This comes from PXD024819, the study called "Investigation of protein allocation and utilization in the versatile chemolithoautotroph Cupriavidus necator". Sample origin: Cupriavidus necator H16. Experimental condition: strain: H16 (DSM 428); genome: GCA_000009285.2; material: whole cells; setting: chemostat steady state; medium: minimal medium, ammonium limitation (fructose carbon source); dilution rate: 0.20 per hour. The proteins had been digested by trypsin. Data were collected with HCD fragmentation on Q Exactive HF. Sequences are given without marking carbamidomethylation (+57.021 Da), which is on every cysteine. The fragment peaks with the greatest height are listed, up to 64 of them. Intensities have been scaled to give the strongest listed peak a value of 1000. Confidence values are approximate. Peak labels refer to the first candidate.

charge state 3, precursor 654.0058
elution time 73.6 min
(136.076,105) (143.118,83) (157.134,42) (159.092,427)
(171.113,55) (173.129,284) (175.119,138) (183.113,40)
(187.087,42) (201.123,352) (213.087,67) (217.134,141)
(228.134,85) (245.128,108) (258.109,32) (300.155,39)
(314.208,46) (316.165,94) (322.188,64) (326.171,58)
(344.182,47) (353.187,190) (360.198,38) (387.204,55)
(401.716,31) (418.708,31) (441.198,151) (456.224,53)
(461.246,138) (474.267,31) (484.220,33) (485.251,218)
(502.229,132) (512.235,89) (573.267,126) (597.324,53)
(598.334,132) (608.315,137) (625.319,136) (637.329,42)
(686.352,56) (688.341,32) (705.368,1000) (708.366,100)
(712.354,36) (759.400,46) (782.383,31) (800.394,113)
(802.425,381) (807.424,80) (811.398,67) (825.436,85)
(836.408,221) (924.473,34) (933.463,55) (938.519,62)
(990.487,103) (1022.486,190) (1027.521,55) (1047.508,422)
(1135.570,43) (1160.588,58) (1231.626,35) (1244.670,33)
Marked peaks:
175.119	y1 +R
360.198	y3 +AN
461.246	y4 +T
608.315	y5 +F
705.368	y6 +P
353.187	y6(2+)
836.408	y7 +M
418.708	y7(2+)
1022.486	y8 +W
1135.570	y9 +L
201.123	b2 +TV
314.208	b3 +I
825.436	b8
938.519	b9 +L
688.341	y6-NH3
344.182	y6-H2O(2+)
183.113	b2-H2O
807.424	b8-H2O
173.129	a2
213.087	int(PD)
217.134	int(PF-CO)
245.128	int(PF)
300.155	int(LDA)
326.171	int(IPD)
441.198	int(PDLD)
512.235	int(PDLDA)
625.319	int(PDLDAL)
159.092	W immonium
Proposed sequence: TVIPDLDALWMPFTANR
Estimated confidence: 99%
Mods: none; Formula: C90H138N22O25S; Calculated mass: 1958.9924 Da; Cleavages seen: 10 of 16; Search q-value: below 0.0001; Source protein: Aspartate aminotransferase family protein (aptA, Q0KEZ8); Neutral mass: 1958.996 Da